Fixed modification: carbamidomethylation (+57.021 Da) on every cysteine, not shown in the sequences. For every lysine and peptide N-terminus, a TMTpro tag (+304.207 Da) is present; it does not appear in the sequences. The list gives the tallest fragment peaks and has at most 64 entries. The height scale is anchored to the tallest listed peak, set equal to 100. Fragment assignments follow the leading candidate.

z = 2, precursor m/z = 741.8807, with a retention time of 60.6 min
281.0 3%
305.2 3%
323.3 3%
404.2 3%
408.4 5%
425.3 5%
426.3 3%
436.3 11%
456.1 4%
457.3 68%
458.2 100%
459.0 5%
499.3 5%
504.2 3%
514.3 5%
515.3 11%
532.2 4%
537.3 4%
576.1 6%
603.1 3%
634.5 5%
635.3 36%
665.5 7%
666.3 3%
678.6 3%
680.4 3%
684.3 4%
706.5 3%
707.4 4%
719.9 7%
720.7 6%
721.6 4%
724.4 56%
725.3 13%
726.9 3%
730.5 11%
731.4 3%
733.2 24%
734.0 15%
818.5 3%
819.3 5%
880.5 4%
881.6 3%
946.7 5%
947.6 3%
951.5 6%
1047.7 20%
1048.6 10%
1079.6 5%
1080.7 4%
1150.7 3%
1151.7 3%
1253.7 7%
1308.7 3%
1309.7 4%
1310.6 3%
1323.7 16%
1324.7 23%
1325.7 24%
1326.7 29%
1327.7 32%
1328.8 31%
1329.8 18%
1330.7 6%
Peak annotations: 724.4: a4 | 733.2: p-H2O²⁺ | 1047.7: y10 | 436.3: b1 | 515.3: y5-NH3 or y10-H2O²⁺ | 1048.6: y10 iso1 | 665.5: b3 | 951.5: b6 | 514.3: y5-H2O | 1079.6: b7 | 946.7: y9 | 408.4: a1 | 880.5: b5 | 537.3: b2 | 1080.7: b7 iso1 | 947.6: y9 iso1 | 1150.7: b8 | 818.5: y8 | 1308.7: b10 | 404.2: y4 | 881.6: b5 iso1 | 1151.7: b8 iso1 | 666.3: b3 iso1
Interpretation: MTQSQAQAASR
Estimated confidence: 90%
Molecular formula: C53[13C]7H104N18[15N]2O21S; Calculated monoisotopic mass: 1481.7581 Da; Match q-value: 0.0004; Protein match: Chromobox protein homolog 2 (CBX2, Q14781); Location: 263-273; Stretches of unproven order: S4-Q5, A9-S10

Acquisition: Species sampled: Homo sapiens. Recorded for this sample: strain: HEK293A; material: cells; extract: streptavidin pulldown of biotinylated proteins; multiplexed conditions: Galphaq(Q209L)-TurboID, Galphaq(wild type)-TurboID, TurboID-CaaX control. Digestion: trypsin. Run on Orbitrap Fusion, fragmented with CID. Fragments were measured at unit resolution, so match them within 0.5 m/z.